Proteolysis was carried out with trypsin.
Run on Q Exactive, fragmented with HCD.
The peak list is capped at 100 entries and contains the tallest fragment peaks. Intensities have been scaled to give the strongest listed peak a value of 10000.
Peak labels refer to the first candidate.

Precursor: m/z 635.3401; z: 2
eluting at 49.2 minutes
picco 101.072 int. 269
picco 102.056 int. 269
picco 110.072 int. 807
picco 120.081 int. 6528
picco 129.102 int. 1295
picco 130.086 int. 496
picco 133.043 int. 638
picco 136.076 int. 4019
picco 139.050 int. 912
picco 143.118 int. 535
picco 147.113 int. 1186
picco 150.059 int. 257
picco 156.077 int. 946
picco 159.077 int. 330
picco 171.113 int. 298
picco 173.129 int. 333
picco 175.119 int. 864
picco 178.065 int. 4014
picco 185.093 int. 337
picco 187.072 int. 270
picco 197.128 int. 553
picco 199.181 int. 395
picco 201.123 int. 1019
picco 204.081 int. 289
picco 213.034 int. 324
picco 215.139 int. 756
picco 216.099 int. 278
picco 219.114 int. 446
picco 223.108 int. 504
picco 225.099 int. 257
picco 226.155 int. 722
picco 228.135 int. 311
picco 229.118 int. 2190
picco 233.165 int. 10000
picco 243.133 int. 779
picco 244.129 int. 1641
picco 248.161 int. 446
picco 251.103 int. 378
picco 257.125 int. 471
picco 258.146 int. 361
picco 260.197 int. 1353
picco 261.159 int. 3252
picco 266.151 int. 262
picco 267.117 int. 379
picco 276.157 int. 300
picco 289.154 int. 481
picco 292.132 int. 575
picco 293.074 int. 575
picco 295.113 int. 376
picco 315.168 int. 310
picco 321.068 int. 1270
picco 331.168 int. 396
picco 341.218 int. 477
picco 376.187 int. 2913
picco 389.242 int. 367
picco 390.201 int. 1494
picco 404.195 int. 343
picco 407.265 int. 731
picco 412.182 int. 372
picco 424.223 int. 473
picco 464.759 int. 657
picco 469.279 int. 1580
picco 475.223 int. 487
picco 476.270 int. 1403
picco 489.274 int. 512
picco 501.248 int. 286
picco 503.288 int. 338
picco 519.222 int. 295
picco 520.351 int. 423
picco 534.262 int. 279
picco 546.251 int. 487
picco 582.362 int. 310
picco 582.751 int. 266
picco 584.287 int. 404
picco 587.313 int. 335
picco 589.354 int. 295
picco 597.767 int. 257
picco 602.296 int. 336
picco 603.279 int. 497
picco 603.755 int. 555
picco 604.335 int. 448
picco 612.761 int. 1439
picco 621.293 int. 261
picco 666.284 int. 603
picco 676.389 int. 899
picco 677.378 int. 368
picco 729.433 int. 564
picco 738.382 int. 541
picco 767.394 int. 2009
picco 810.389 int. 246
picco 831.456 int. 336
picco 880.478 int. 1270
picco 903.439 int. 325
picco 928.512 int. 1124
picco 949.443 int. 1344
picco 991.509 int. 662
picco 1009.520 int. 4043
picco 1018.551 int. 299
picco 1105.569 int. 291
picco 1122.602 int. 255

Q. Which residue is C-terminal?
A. Lysine, symbol K.

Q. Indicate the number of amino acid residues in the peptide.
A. Residue count: 10.

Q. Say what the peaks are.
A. 101.07 is Q immonium | 102.06 is E immonium | 120.08 is F immonium | 129.10 is y1-H2O | 130.09 is y1-NH3 | 136.08 is Y immonium | 147.11 is y1 | 173.13 is internal SL-CO | 201.12 is internal SL | 215.14 is internal IE-CO | 216.10 is internal QS | 233.17 is a2 | 243.13 is internal IE | 258.15 is y2-H2O | 261.16 is b2 | 276.16 is y2 | 292.13 is internal YQ | 389.24 is y3 | 390.20 is b3 | 476.27 is y4 | 503.29 is b4 | 587.31 is y5-NH3 | 604.34 is y5 | 767.39 is y6 | 880.48 is y7 | 991.51 is y8-H2O | 1009.52 is y8 | 1105.57 is b9-H2O | 1122.60 is y9

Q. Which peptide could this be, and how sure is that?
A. FIEIYQSLEK
Confidence in the match: confident

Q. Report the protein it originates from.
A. Small ribosomal subunit protein mS23 (PSYICH_LOCUS9490, A0A9P0CY73), residues 95 to 104.

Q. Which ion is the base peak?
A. The peak at m/z 233.165 is assigned to a2, which represents the first 2 residues (FI), charge 1+, minus CO.